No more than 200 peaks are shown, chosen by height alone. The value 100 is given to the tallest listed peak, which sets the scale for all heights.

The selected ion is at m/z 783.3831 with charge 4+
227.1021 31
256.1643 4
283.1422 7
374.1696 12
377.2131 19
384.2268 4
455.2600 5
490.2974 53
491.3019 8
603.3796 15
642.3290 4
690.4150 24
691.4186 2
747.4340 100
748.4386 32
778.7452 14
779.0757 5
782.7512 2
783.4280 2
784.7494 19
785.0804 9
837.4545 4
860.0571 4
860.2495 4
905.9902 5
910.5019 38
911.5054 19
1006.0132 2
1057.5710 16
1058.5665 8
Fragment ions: y(3) = 377.2131; y(4) = 490.2974; y(5) = 603.3796; y(6) = 690.4150; y(7) = 747.4340; y(8) = 910.5019; y(9) = 1057.5710; y(11)++ = 642.3290; b(3) = 256.1643; b(4) = 384.2268; b(5) = 455.2600; PE internal = 227.1021; PEF internal = 374.1696; y(4) isotope = 491.3019; y(6) isotope = 691.4186; y(7) isotope = 748.4386; y(8) isotope = 911.5054; y(9) isotope = 1058.5665
Possible identities:
1) ALAQAGLDYYNHNLDTSPEFYGSIITTR - 0.90
Mods: none; Molecular formula: C140H208N36O46; Calculated monoisotopic mass: 3129.5043 Da; Matched intensity: 84%; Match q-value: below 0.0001; Order not fixed by the main ion series: A1-A3, G6-S17, P18-E19, T26-R28

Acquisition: Organism: Pseudomonas putida KT2440. The sample: strain: PaW85 (KT2440 isogenic); material: whole cells; genotype: wild type; medium: M9 glucose + casamino acids; time: mid-log phase. The sample was digested using trypsin. Instrument used: LTQ Orbitrap XL.